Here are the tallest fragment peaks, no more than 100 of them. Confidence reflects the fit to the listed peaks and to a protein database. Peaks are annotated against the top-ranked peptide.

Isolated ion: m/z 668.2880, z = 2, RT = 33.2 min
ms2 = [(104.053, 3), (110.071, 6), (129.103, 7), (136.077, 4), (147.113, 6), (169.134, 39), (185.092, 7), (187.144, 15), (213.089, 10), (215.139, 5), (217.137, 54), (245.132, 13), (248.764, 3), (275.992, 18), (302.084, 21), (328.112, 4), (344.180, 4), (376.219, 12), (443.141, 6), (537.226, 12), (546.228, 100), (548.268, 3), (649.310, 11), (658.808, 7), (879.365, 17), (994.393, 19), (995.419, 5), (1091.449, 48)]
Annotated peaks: 546.228 (y11^2+), 217.137 (a2), 1091.449 (y11), 994.393 (y10), 879.365 (y9), 245.132 (b2), 537.226 (y11-H2O^2+), 376.219 (y4), 649.310 (y7), 213.089 (int(PD)), 185.092 (int(PD-CO)), 129.103 (y1-H2O), 443.141 (int(PDDD)), 147.113 (y1), 328.112 (int(PDD)), 548.268 (y6), 104.053 (immonium M)
Top candidate: LMPDDDTGDGATK (high)
Calculated mass: 1334.5660 Da
Share of listed intensity explained: 72%
Cleavages seen: 7 of 12
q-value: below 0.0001
Stretches of unproven order: L1-M2, G8-D9, G10-T12

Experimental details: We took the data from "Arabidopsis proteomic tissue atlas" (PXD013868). The sample originates from Arabidopsis thaliana. Sample details: strain: Columbia-0; genotype: wild type. Enzyme used for proteolysis: trypsin. Mass spectrometer Q Exactive HF, fragmentation HCD.